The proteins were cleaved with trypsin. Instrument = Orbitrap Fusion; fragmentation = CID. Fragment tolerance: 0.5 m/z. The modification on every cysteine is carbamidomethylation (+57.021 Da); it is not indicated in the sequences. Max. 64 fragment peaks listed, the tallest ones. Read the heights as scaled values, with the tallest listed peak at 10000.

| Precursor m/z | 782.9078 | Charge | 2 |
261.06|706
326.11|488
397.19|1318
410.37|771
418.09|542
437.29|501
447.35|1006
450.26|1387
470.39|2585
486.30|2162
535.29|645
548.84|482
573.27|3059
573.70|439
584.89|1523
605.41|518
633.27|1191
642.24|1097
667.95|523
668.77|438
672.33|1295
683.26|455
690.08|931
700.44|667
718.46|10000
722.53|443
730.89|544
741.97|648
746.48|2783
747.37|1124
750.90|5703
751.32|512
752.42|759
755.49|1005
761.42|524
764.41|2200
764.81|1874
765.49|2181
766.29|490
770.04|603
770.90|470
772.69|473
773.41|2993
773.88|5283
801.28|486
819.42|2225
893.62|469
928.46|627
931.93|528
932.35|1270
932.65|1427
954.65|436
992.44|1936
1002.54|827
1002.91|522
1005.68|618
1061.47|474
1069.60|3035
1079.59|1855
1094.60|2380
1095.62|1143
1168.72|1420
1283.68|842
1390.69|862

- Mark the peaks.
  486.30 [y4] | 573.27 [y5] | 672.33 [y6] | 819.42 [y7] | 410.37 [y7(2+)] | 932.65 [y8] | 1069.60 [y9] | 535.29 [y9(2+)] | 1168.72 [y10] | 584.89 [y10(2+)] | 1283.68 [y11] | 642.24 [y11(2+)] | 397.19 [b4] | 633.27 [b6] | 746.48 [b7] | 447.35 [b8(2+)] | 992.44 [b9] | 1079.59 [b10] | 1390.69 [b13] | 690.08 [y12-H2O(2+)] | 1061.47 [b10-H2O] | 605.41 [a6] | 718.46 [a7] | 773.88 [precursor-H2O(2+)] | 747.37 [b7 isotope]

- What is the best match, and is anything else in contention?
  #1 APIDVHLM[+15.9949]VSPVDR (confidence 0.99)

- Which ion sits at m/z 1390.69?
  Peak at m/z 1390.69, assigned b13: the first 13 residues (APIDVHLMVSPVD), charge 1+.

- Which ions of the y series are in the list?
  y4, y5, y6, y7, y8, y9, y10 and y11.

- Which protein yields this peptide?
  Ribulose-phosphate 3-epimerase (AB1Y20_005397, A0AB34J6E3), residues 99 to 112.

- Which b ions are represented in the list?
  b4, b6, b7, b8, b9, b10 and b13.